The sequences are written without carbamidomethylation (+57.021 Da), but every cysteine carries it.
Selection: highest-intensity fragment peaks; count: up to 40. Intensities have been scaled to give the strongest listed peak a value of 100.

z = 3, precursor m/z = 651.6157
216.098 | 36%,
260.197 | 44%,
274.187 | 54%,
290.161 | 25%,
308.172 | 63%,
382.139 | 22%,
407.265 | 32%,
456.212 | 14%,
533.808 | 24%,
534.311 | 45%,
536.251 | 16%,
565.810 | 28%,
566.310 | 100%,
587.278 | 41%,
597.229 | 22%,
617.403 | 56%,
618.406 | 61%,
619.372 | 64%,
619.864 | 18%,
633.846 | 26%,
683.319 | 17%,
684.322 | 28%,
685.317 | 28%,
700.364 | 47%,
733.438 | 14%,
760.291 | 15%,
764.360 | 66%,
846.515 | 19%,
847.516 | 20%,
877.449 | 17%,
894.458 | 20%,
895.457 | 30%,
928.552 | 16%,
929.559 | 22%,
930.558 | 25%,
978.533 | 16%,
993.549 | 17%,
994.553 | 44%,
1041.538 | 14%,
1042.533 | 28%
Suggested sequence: SQYW(+31.99)YNSDILDM(+15.99)DVR, 85%
Modifications: dioxidation on W4 and oxidation on M12 | Elemental formula: C84H121N21O31S | Calculated monoisotopic mass: 1951.8258 Da | Error: -0.3 ppm | Matched intensity: 24% | Backbone bonds with an ion: 7 of 14 | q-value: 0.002 | Protein match: Vitellogenin (RvY_01073-1, A0A1D1UL42) | Protein positions: 1485-1499 | Protein's organism: Ramazzottius varieornatus | Precursor neutral mass: 1951.825 Da
Labelled peaks:
216.098 | 36% (b(2)),
260.197 | 44% (?),
274.187 | 54% (y(2)),
290.161 | 25% (?),
308.172 | 63% (?),
382.139 | 22% (?),
407.265 | 32% (?),
456.212 | 14% (?),
533.808 | 24% (?),
534.311 | 45% (?),
536.251 | 16% (y(4)),
565.810 | 28% (?),
566.310 | 100% (?),
587.278 | 41% (y(5)-CH4SO),
597.229 | 22% (b(4)),
617.403 | 56% (?),
618.406 | 61% (?),
619.372 | 64% (?),
619.864 | 18% (?),
633.846 | 26% (?),
683.319 | 17% (?),
684.322 | 28% (?),
685.317 | 28% (?),
700.364 | 47% (y(6)-CH4SO),
733.438 | 14% (?),
760.291 | 15% (b(5)),
764.360 | 66% (y(6)),
846.515 | 19% (?),
847.516 | 20% (?),
877.449 | 17% (y(7)),
894.458 | 20% (?),
895.457 | 30% (?),
928.552 | 16% (?),
929.559 | 22% (?),
930.558 | 25% (?),
978.533 | 16% (?),
993.549 | 17% (?),
994.553 | 44% (?),
1041.538 | 14% (?),
1042.533 | 28% (?)

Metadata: Species listed for the study: Ramazzottius varieornatus and Hypsibius exemplaris. The sample: material: storage cells; treatment: starved 48 h. Enzyme: trypsin. Instrument = Orbitrap Exploris 480; fragmentation = HCD.